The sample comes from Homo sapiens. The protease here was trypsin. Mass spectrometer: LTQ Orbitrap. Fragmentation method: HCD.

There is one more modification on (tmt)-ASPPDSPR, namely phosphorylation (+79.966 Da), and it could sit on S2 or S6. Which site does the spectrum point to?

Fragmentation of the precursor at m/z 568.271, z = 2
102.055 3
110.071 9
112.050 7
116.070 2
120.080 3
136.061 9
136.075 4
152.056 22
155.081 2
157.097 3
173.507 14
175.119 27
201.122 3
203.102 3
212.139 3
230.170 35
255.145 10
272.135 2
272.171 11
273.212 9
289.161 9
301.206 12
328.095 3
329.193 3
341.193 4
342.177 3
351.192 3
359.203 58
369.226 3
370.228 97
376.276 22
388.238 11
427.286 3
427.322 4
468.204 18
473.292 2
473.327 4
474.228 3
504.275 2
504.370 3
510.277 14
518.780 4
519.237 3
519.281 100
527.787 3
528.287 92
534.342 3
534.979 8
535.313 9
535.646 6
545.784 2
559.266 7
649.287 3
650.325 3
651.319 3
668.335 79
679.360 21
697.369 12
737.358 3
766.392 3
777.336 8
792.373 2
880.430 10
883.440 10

Judged by y3 at 359.203, b2 at 468.204 and y6 at 668.335, the fit is to S2 and not to S6. The location is S2: (tmt)-AS(ph)PPDSPR.

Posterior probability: 99%
Peak labels: 175.119 y1, 272.171 y2, 359.203 y3, 474.228 y4, 668.335 y6, 301.206 b1, 468.204 b2, 777.336 b5, 255.145 y2-17, 341.193 y3-18, 342.177 y3-17, 650.325 y6-18, 737.358 y7-98, 370.228 b2-98, 679.360 b5-98, 766.392 b6-98, 273.212 a1, 519.281 prec-98(2+), 559.266 prec-18(2+), 230.170 intact tag